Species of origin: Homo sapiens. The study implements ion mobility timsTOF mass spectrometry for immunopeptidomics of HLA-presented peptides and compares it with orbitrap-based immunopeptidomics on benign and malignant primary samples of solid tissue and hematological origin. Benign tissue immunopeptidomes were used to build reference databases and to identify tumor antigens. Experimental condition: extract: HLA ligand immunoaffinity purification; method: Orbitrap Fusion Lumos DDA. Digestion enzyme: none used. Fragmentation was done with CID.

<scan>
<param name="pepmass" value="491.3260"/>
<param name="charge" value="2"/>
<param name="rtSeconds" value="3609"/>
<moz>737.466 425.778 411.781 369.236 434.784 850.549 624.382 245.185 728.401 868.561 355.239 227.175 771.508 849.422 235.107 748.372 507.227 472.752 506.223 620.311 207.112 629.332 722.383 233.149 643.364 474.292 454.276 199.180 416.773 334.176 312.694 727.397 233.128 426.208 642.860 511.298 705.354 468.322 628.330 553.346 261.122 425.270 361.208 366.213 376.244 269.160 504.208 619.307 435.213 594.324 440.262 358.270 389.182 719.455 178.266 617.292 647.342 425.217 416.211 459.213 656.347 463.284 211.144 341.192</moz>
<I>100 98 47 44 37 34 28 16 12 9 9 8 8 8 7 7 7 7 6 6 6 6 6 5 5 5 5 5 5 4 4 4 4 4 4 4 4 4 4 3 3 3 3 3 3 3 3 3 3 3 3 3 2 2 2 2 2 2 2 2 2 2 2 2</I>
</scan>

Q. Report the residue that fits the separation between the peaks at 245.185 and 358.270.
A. The observed gap, 113.085, agrees with the residue mass of leucine or isoleucine (L/I), 113.084.

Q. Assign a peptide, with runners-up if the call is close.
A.
- IPSRVALIL [0.98]

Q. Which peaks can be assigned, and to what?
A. 211.144 -> b2; 227.175 -> y2-H2O; 245.185 -> y2; 312.694 -> b6^2+; 341.192 -> int. PSR; 358.270 -> y3; 369.236 -> b7^2+; 416.773 -> b8-H2O^2+; 425.778 -> b8^2+; 434.784 -> y8^2+; 440.262 -> int. PSRV; 454.276 -> b4; 511.298 -> int. PSRVA; 553.346 -> b5; 624.382 -> b6; 719.455 -> b7-H2O; 737.466 -> b7; 771.508 -> y7; 850.549 -> b8; 868.561 -> y8
Another precursor seems to contribute: AYVGDLQTL, 2+, precursor 490.26. Ions: 233.149 -> y2; 235.107 -> b2; 334.176 -> b3; 361.208 -> y3; 474.292 -> y4; 506.223 -> b5; 619.307 -> b6